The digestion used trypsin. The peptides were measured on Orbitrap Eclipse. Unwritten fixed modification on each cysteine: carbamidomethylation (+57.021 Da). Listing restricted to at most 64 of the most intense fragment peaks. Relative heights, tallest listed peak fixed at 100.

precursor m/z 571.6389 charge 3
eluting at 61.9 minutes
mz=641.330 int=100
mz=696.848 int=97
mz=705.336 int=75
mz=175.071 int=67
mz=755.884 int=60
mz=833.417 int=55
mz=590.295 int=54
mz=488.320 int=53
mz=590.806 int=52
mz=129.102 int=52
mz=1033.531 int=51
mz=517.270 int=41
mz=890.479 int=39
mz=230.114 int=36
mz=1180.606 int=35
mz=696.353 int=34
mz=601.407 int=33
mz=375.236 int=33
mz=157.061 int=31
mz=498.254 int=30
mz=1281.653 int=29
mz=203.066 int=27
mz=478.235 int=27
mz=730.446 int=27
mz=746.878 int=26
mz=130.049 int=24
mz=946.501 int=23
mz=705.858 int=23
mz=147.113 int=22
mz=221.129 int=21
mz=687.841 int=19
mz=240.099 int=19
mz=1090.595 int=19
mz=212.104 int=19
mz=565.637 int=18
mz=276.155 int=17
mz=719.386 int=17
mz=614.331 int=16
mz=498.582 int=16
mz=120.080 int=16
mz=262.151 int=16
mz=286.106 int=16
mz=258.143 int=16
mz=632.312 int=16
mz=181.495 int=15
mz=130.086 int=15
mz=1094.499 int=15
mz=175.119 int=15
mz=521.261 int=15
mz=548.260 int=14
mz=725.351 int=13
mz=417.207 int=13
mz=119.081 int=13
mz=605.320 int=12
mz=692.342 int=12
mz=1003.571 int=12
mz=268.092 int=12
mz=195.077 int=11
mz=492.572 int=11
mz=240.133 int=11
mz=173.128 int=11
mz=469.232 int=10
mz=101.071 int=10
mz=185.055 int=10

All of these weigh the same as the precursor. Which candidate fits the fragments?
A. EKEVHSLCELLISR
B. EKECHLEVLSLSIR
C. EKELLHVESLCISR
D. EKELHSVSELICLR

It is A, EKEVHSLCELLISR.

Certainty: secure
Peaks accounted for:
| m/z | ion |
|---|---|
| 175.119 | y1+ |
| 262.151 | y2+ |
| 375.236 | y3+ |
| 488.320 | y4+ |
| 601.407 | y5+ |
| 730.446 | y6+ |
| 890.479 | y7+ |
| 1003.571 | y8+ |
| 1090.595 | y9+ |
| 614.331 | y10++ |
| 258.143 | b2+ |
| 605.320 | y10-H2O++ |
| 719.386 | y12-H2O++ |
| 240.133 | b2-H2O+ |
| 469.232 | b4-NH3+ |
| 692.342 | b6-H2O+ |
| 1094.499 | b9-H2O+ |
| 565.637 | precursor-H2O+++ |
Further peaks fit a co-eluting peptide: DSTQTFSLKDWQEK (3+, m/z 571.61): y1+ 147.113, b2+ 203.066, y2+ 276.155, y4+ 590.295, y6+ 833.417, y7+ 946.501, y8+ 1033.531, y9+ 1180.606, y10+ 1281.653